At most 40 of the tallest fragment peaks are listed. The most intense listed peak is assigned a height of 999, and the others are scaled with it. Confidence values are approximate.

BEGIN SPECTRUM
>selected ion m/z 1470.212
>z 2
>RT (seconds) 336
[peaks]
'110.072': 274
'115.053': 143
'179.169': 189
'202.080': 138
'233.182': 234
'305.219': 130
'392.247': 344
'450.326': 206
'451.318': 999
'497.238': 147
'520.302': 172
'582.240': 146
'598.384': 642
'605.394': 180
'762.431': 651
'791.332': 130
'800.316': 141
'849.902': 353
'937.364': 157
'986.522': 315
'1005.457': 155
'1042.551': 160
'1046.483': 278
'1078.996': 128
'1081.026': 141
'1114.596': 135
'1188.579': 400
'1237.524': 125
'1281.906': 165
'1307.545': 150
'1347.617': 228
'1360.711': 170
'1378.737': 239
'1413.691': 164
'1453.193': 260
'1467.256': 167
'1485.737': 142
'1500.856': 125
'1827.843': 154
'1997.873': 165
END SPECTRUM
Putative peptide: (+304.21)-SQLESHSDQNMHQAEEWFK(+304.21) 99%
Molecular formula: C115[13C]14H193N31[15N]4O41S; Calculated monoisotopic mass: 2938.4165 Da; Residues whose order the peaks leave open: L3-E4, S5-H6, S7-D8, Q9-H12, Q13-A14, E15-W17
Annotated peaks: 451.318 = y1; 598.384 = y2; 1042.551 = y5; 392.247 = b1; 520.302 = b2; 762.431 = b4; 986.522 = b6; 1188.579 = b8; 849.902 = b12^2+; 1360.711 = y8-18; 1005.457 = b15-17^2+; 605.394 = a3; 110.072 = imm H

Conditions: Material from Homo sapiens was analysed. Sample details: run type: fraction series; material: spinal cord tissue; extract: high-pH reversed-phase peptide fraction; fraction: 60. Protein cleavage by trypsin. Instrument: Orbitrap Astral (fragmentation by HCD).